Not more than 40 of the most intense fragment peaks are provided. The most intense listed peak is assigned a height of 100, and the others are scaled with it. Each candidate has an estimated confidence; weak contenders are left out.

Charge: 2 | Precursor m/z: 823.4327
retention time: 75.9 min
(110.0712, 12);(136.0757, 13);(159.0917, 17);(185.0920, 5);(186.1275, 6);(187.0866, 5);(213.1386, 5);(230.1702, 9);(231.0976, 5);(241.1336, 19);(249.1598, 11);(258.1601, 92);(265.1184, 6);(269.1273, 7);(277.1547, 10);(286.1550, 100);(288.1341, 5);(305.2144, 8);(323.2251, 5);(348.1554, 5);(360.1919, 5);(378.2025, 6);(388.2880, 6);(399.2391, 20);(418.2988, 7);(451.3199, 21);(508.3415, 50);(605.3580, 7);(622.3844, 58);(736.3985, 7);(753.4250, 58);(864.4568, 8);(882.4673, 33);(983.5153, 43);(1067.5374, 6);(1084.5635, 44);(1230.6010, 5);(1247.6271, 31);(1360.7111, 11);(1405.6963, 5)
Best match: WVIYTTEMNGK[TMTpro]
Est. probability: 0.99
Formula: C69[13C]7H117N15[15N]2O21S | Precursor error: +0.1 ppm | Bond coverage: 9 of 10 | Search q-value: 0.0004 | Observed mass: 1644.851 Da | Order taken from the database: W1-V2
Labelled peaks:
y1 +K[TMTpro] 451.32
y2 +G 508.34
y3 +N 622.38
y4 +M 753.43
y5 +E 882.47
y6 +T 983.52
y7 +T 1084.56
y8 +Y 1247.63
y9 +I 1360.71
b2 +WV 286.16
b3 +I 399.24
y3-NH3 605.36
y4-NH3 736.40
y5-H2O 864.46
y7-NH3 1067.54
y8-NH3 1230.60
a2 258.16
int. TE 231.10
int. IY-CO 249.16
int. YT 265.12
int. IY 277.15
int. IYT-H2O 360.19
int. IYT 378.20
Y immonium 136.08
W immonium 159.09
intact tag 305.21

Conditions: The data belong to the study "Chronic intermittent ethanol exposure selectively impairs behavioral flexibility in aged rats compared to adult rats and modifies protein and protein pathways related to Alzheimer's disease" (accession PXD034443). The sample was taken from Rattus norvegicus. Conditions of this sample: material: hippocampus; time: young adult (8 weeks old at start); tmt mix: ethanol gavage and water gavage rats; fraction: 5. The proteins were cleaved with trypsin. Note that the instrument was Q Exactive HF.